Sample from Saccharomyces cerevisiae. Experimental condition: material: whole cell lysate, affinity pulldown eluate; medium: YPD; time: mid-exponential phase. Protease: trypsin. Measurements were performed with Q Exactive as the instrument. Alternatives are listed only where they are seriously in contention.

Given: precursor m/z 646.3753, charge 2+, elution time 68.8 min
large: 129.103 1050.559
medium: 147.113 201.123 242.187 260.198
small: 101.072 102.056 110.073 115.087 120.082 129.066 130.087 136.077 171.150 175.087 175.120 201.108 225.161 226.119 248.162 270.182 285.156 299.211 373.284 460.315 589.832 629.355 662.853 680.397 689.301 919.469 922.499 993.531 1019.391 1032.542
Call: LKGANQGYSLLK (fairly confident)
Modified residues: none; Precursor mass error: +5.0 ppm; Matched intensity: 84%; Backbone bonds with an ion: 9 of 11; Observed mass: 1290.736 Da; Stretches of unproven order: N5-Q6, G7-Y8
Identified fragments:
| m/z | ion |
|---|---|
| 101.07 | immonium Q |
| 129.07 | internal GA |
| 129.10 | y1-H2O |
| 130.09 | y1-NH3 |
| 136.08 | immonium Y |
| 147.11 | y1 |
| 201.12 | internal SL |
| 225.16 | b2-NH3 |
| 242.19 | b2 |
| 260.20 | y2 |
| 299.21 | b3 |
| 373.28 | y3 |
| 460.32 | y4 |
| 589.83 | y11^2+ |
| 680.40 | y6 |
| 919.47 | b9 |
| 922.50 | y8 |
| 993.53 | y9 |
| 1032.54 | b10 |
| 1050.56 | y10 |